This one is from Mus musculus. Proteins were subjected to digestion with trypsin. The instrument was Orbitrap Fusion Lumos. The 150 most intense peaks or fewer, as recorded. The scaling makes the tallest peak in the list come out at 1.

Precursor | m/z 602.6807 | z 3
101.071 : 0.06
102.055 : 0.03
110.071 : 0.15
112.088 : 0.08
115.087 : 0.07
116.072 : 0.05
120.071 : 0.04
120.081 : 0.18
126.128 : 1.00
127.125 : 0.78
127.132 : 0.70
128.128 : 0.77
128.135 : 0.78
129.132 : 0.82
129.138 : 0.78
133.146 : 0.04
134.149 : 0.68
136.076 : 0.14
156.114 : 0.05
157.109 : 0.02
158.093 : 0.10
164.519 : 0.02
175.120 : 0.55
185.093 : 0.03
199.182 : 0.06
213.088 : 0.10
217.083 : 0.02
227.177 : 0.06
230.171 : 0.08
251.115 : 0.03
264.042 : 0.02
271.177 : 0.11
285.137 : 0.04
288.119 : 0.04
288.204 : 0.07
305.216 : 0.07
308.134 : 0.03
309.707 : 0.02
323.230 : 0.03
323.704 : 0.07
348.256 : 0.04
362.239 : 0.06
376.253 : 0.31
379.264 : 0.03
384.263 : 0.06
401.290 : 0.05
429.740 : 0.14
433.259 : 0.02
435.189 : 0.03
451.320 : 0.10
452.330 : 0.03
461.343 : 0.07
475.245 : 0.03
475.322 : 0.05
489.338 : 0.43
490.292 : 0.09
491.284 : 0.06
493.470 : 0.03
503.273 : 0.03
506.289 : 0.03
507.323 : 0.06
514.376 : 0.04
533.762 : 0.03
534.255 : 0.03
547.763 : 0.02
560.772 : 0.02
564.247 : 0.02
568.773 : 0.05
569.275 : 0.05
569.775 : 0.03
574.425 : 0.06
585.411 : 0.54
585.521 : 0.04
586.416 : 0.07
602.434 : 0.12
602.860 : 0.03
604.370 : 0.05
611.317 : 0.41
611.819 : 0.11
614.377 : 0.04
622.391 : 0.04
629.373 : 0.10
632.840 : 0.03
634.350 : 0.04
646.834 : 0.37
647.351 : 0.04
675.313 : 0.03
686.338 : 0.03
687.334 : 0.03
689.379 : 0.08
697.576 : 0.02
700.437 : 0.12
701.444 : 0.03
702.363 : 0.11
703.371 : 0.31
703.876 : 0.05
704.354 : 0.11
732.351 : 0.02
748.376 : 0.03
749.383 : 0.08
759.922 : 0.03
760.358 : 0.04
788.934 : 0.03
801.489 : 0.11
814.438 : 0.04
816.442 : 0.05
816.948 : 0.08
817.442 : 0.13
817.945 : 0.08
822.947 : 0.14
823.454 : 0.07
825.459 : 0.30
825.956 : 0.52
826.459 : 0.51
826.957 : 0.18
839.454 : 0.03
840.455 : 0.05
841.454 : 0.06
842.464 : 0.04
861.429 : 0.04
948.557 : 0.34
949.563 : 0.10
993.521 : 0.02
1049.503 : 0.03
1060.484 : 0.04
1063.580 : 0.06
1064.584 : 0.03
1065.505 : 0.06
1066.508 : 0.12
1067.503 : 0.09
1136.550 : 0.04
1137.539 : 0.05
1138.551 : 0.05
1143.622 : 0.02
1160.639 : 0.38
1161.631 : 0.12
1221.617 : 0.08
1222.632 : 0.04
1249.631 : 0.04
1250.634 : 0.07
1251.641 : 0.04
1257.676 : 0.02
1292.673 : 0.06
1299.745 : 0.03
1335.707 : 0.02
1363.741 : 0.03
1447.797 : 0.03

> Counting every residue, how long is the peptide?
Residue count: 13.

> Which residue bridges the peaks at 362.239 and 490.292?
gap=128.053; residue=glutamine (Q); residue mass=128.059

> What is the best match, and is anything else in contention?
[+304.2071]-GQRPDFTDAIILR - 99%

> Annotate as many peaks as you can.
175.120 -> y1, 288.204 -> y2, 401.290 -> y3, 514.376 -> y4, 585.411 -> y5, 700.437 -> y6, 801.489 -> y7, 948.557 -> y8, 1063.580 -> y9, 1160.639 -> y10, 362.239 -> b1, 490.292 -> b2, 323.704 -> b3²⁺, 429.740 -> b5²⁺, 503.273 -> b6²⁺, 1221.617 -> b8, 611.317 -> b8²⁺, 1292.673 -> b9, 646.834 -> b9²⁺, 703.371 -> b10²⁺, 759.922 -> b11²⁺, 157.109 -> y1-H2O, 158.093 -> y1-NH3, 271.177 -> y2-NH3, 384.263 -> y3-NH3, 1143.622 -> y10-NH3, 629.373 -> b3-NH3, 840.455 -> b5-H2O, 841.454 -> b5-NH3, 185.093 -> PD-CO internal, 199.182 -> II-CO internal, 213.088 -> PD internal, 217.083 -> TD internal, 227.177 -> II internal, 288.119 -> TDA internal, 435.189 -> FTDA internal, 101.071 -> imm. Q, 112.088 -> imm. R-NH3, 120.081 -> imm. F, 305.216 -> intact tag, 126.128 -> reporter ion, 127.125 -> reporter ion, 127.132 -> reporter ion, 128.128 -> reporter ion, 128.135 -> reporter ion, 129.132 -> reporter ion, 129.138 -> reporter ion, 133.146 -> reporter ion, 134.149 -> reporter ion, 586.416 -> y5 iso1, 611.819 -> b8²⁺ iso1, 701.444 -> y6 iso1, 703.876 -> b10²⁺ iso1, 842.464 -> b5-NH3 iso1, 949.563 -> y8 iso1, 1064.584 -> y9 iso1

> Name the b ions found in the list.
b1, b2, b3, b5, b6, b8, b9, b10 and b11.

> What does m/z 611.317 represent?
m/z 611.317 is assigned as b8²⁺, that is, the first 8 residues (GQRPDFTD), charge 2+.